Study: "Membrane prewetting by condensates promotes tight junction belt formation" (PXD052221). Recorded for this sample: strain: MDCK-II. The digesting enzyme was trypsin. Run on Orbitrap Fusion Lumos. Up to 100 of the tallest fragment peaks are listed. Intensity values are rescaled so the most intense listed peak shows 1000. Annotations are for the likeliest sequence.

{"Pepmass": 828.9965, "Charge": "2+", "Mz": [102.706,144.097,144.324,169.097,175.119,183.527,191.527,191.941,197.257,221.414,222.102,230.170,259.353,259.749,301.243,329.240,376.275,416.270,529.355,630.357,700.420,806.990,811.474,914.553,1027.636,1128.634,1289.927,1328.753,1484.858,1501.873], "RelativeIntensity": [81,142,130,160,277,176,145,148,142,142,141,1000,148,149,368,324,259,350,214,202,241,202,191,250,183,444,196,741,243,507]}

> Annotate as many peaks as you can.
- 169.097: int(PA)
- 175.119: y1
- 230.170: intact tag
- 301.243: a1
- 329.240: b1
- 416.270: b2
- 529.355: b3
- 630.357: y6
- 700.420: b5
- 914.553: b7
- 1027.636: b8
- 1128.634: y11
- 1328.753: y13

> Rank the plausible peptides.
(+229.16)-VSIGNITLSPAISR
ID confidence: 0.99